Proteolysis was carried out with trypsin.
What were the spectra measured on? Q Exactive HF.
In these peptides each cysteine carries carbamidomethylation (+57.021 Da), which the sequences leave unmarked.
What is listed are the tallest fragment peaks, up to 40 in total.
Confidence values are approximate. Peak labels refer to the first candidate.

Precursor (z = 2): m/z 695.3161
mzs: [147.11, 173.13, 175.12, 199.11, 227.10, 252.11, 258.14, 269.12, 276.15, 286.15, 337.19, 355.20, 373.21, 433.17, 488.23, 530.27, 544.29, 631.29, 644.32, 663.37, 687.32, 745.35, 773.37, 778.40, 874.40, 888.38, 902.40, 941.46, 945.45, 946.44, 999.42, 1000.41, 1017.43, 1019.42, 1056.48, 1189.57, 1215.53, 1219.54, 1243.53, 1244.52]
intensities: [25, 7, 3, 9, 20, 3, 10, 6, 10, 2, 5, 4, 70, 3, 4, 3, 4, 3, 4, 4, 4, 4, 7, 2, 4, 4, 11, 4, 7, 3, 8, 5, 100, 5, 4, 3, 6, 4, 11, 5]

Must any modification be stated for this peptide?
None.

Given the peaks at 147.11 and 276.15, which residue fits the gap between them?
The observed gap, 129.04, agrees with the residue mass of glutamate (E), 129.04.

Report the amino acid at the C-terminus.
K, that is, lysine.

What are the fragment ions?
147.11  y1
276.15  y2
373.21  y3
488.23  y4
286.15  b2
530.27  b4
644.32  b5
773.37  b6
902.40  b7
1017.43  b8
1243.53  b10
258.14  y2-H2O
355.20  y3-H2O
269.12  b2-NH3
999.42  b8-H2O
1000.41  b8-NH3
1215.53  a10
199.11  PE-CO internal
227.10  PE internal

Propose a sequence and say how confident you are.
#1 ERIMNEEDPEK: 90%

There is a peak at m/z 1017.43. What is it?
It is b8 at m/z 1017.43: the first 8 residues (ERIMNEED), charge 1+.

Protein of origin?
PAT complex subunit CCDC47 (CCDC47, Q96A33), residues 442 to 452.